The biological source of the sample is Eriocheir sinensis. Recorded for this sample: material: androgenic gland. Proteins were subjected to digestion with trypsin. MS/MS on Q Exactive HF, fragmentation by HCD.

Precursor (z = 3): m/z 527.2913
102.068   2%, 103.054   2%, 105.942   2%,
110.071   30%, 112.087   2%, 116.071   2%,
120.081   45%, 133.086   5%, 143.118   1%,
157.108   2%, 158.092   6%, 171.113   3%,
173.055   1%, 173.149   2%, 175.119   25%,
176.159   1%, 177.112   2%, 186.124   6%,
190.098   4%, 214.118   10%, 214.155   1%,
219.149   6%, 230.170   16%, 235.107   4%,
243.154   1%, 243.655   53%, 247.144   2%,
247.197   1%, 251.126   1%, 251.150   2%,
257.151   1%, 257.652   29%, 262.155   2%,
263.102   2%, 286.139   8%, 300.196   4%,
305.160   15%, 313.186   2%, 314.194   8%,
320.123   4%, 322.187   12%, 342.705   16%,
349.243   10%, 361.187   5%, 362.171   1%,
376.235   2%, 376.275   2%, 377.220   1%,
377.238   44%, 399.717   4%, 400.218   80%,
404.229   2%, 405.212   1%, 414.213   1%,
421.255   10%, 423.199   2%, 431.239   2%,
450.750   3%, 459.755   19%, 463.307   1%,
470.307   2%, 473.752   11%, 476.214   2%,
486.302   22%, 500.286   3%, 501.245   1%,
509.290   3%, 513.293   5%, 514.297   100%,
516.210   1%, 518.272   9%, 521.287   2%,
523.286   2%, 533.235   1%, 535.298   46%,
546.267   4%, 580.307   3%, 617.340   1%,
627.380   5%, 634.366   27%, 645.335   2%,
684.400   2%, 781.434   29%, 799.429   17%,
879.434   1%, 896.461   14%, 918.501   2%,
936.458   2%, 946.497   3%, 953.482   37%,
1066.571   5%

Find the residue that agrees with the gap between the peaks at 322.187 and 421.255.
The peaks are 99.068 apart, matching valine (V) with residue mass 99.068.

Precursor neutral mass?
1578.852 Da, where the mass equals 3 times (m/z − 1.00728).

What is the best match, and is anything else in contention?
[+229.1629]-FHLGDFVNVFR, confident

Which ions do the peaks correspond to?
- 110.071: immonium H
- 112.087: immonium R-NH3
- 120.081: immonium F
- 143.118: LG-CO internal
- 157.108: y1-H2O
- 158.092: y1-NH3
- 171.113: LG internal
- 173.055: GD internal
- 175.119: y1
- 186.124: VN-CO internal
- 214.118: VN internal
- 219.149: FV-CO internal
- 230.170: whole tag
- 235.107: DF-CO internal
- 247.144: FV internal
- 251.150: HL internal
- 257.652: b2^2+
- 263.102: DF internal
- 286.139: LGD internal
- 305.160: y2-NH3
- 313.186: VNV internal
- 314.194: b3^2+
- 320.123: GDF internal
- 322.187: y2
- 342.705: b4^2+
- 349.243: a1
- 361.187: FVN internal
- 362.171: DFV internal
- 377.238: b1
- 400.218: b5^2+
- 404.229: y3-NH3
- 421.255: y3
- 423.199: HLGD internal
- 473.752: b6^2+
- 476.214: DFVN internal
- 486.302: a2
- 514.297: b2
- 518.272: y4-NH3
- 521.287: p-H2O^3+
- 523.286: b7^2+
- 535.298: y4
- 580.307: b8^2+
- 617.340: y5-NH3
- 627.380: b3
- 634.366: y5
- 684.400: b4
- 781.434: y6
- 799.429: b5
- 879.434: y7-NH3
- 896.461: y7
- 918.501: a6
- 936.458: y8-NH3
- 946.497: b6
- 953.482: y8
- 1066.571: y9